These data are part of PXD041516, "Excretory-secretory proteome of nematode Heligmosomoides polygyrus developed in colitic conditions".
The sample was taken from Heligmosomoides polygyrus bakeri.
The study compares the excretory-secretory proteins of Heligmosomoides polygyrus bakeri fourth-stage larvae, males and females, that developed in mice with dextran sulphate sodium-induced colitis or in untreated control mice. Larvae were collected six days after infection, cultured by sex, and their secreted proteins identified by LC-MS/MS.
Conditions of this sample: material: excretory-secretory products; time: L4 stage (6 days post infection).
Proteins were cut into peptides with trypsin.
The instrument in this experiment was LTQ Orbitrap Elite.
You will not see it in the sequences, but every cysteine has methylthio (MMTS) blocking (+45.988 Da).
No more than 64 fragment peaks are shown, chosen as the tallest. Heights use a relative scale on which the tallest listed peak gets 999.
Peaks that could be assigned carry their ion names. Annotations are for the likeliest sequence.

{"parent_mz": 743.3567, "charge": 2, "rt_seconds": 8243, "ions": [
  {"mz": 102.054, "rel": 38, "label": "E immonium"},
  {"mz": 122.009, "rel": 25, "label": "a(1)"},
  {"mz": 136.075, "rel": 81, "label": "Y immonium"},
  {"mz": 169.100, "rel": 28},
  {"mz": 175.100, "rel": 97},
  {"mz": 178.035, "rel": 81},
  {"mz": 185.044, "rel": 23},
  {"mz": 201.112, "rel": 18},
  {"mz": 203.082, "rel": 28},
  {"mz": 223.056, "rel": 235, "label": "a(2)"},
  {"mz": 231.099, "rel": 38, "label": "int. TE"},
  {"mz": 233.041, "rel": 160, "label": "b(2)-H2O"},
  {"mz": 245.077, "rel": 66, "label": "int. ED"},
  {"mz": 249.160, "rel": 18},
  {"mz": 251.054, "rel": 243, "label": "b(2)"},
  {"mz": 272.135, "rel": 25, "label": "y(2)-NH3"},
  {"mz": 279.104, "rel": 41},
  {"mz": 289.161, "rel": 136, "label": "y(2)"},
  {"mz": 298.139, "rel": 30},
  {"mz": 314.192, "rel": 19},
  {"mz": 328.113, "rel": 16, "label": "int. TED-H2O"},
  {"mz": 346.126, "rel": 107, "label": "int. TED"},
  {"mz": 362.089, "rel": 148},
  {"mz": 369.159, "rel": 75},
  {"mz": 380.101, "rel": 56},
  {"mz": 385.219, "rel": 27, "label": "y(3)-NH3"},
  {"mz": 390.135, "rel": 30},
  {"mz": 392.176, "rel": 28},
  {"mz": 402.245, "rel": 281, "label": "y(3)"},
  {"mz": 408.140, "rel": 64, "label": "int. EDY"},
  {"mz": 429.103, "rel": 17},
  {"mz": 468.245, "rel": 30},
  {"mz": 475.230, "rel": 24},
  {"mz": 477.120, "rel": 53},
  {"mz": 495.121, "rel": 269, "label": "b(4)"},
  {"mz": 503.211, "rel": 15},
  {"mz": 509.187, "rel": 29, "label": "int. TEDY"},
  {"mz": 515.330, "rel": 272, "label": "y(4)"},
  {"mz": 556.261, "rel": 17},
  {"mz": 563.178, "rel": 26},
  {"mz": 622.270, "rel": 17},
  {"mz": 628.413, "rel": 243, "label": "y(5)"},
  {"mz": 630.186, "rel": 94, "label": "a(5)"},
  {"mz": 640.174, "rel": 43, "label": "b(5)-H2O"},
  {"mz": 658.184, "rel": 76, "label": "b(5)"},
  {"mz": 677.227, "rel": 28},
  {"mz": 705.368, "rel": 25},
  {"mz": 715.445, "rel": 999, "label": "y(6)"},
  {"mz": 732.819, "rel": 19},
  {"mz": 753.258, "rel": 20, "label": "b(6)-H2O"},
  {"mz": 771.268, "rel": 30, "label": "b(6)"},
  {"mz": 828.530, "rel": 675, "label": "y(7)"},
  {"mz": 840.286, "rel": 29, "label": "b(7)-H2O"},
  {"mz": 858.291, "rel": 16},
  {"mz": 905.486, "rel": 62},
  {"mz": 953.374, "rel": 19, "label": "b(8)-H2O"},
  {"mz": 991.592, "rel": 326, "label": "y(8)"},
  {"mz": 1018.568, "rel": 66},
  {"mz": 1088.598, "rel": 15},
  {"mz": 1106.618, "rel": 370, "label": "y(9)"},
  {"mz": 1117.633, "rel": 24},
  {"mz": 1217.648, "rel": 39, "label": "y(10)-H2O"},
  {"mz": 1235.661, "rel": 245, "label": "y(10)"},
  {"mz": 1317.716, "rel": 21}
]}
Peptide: CTEDYLSLILNR
How sure: very strong
PTMs: only the fixed ones
Chemical formula: C63H104N16O21S2
Backbone bonds with an ion: 9 of 11
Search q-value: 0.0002
Cleavage: one end was not made by the enzyme